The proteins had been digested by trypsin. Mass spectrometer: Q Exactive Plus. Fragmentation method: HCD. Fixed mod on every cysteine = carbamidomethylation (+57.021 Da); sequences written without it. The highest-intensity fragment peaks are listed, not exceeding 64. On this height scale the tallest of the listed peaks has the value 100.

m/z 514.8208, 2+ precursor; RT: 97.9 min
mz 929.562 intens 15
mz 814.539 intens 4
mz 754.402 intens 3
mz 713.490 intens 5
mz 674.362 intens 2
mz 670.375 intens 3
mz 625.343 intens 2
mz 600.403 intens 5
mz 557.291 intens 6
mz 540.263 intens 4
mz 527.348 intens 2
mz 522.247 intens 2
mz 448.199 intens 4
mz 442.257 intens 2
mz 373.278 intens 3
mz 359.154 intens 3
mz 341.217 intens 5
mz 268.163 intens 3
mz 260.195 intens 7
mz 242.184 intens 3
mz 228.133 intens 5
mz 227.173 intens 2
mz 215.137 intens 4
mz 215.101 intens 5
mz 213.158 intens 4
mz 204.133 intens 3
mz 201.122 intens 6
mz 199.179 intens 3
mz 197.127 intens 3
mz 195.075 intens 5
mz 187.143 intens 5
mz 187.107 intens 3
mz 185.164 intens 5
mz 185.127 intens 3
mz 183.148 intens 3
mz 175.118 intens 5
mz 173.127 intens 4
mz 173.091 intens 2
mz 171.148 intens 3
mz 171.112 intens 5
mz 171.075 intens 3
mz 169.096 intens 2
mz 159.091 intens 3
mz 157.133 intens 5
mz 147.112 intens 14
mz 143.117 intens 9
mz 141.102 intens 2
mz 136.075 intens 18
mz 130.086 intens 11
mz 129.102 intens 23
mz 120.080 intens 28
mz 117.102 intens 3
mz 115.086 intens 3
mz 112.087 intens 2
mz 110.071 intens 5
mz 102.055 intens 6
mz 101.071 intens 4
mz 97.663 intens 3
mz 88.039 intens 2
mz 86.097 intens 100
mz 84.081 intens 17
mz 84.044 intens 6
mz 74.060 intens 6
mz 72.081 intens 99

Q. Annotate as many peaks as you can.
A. 147.112 is y1, 260.195 is y2, 373.278 is y3, 600.403 is y5, 713.490 is y6, 814.539 is y7, 929.562 is y8, 215.101 is b2, 129.102 is y1-H2O, 130.086 is y1-NH3, 242.184 is y2-H2O, 187.107 is a2, 187.143 is int TL-CO, 197.127 is int TL-H2O, 199.179 is int LI-CO, 215.137 is int TL, 227.173 is int LI, 228.133 is int LN, 341.217 is int LNL, 72.081 is imm. V, 74.060 is imm. T, 84.081 is imm. K-NH3, 86.097 is imm. L/I, 88.039 is imm. D

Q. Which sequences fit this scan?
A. VDTLNLILK [almost certain, 99%]

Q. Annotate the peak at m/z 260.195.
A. You are looking at y2 at m/z 260.195, which corresponds to the last 2 residues (LK), charge 1+.

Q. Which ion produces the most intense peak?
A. It is imm. L/I at m/z 86.097: the immonium ion of leucine or isoleucine.

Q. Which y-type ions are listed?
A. y1, y2, y3, y5, y6, y7 and y8.